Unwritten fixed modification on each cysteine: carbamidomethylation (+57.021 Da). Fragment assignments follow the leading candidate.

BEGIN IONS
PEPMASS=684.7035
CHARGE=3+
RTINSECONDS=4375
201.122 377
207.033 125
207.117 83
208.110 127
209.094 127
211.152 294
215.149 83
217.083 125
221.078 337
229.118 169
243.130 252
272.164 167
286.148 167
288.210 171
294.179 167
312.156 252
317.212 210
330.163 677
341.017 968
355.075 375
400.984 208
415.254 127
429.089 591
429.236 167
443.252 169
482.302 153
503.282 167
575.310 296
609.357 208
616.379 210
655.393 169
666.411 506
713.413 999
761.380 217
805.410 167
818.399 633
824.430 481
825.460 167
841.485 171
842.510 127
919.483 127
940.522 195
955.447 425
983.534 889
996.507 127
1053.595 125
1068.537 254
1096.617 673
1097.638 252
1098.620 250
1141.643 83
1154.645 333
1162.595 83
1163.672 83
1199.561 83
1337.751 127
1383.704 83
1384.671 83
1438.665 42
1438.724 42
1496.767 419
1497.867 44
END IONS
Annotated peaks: 330.16 b3+ | 818.40 y8+ | 955.45 y9+ | 1496.77 y14+ | 575.31 y5+ | 1068.54 y10+ | 1097.64 b10+ | 312.16 b3-H2O+ | 761.38 y7+ | 443.25 b4+ | 429.24 internal ISEV | 919.48 y17++ | 415.25 a4+ | 1383.70 y13+
Sequence: LTDIIISEVLHGADGTEIR
Chance of being right: 99%
Lower-ranked matches: none in contention
PTMs: none | Chemical formula: C89H150N24O31 | Monoisotopic mass: 2051.0899 Da | Source protein: N-acetyltaurine hydrolase (GSONMT00044099001, A0A060Y8N1) | Position in protein: 145-163

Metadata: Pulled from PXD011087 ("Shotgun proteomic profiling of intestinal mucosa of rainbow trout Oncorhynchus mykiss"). Sample source (organism): Oncorhynchus mykiss. The sample: material: posterior intestinal mucosa; treatment: mock exposure (sterile tryptic soya broth); time: 3 days post exposure; extract: FASP tryptic digest. Enzymatic digestion was performed using trypsin. MS instrument: TripleTOF 5600.